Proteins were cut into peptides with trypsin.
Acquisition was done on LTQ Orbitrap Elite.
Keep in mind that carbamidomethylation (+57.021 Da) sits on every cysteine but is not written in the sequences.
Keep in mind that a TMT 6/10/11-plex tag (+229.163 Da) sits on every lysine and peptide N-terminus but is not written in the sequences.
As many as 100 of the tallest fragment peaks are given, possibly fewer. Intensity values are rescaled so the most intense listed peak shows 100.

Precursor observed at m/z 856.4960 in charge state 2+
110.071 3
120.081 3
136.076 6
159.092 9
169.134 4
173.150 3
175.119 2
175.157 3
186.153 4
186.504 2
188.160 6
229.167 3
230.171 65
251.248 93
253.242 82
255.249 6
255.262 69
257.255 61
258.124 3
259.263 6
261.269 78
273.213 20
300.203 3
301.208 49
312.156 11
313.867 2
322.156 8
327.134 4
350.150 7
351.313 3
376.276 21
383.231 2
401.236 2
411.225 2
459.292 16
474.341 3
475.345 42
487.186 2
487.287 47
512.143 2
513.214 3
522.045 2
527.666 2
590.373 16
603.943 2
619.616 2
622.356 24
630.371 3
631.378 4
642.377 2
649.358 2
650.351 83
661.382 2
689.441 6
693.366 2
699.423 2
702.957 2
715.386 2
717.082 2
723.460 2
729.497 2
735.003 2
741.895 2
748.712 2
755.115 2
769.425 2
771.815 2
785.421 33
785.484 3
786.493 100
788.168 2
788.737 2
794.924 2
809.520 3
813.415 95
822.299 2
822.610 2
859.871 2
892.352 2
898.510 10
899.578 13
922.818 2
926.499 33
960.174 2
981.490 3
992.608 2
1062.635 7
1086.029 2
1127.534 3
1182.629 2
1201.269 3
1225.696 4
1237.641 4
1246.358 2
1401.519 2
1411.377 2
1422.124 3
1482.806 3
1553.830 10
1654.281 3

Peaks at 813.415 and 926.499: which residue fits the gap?
The residue mass of leucine or isoleucine (L/I) is 113.084, which matches the gap of 113.084.

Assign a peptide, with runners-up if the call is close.
AWYYIPVDVK - 99%

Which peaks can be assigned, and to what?
immonium Y at 136.076, immonium W at 159.092, tag ion at 230.171, a1 at 273.213, b1 at 301.208, internal PVD at 312.156, internal WY-CO at 322.156, internal YY at 327.134, internal WY at 350.150, y1 at 376.276, internal PVDV at 411.225, a2 at 459.292, y2 at 475.345, b2 at 487.287, internal WYY at 513.214, y3 at 590.373, a3 at 622.356, b3 at 650.351, y4 at 689.441, a4 at 785.421, y5 at 786.493, b4 at 813.415, a5 at 898.510, y6 at 899.578, b5 at 926.499, y7 at 1062.635, y8 at 1225.696, b8 at 1237.641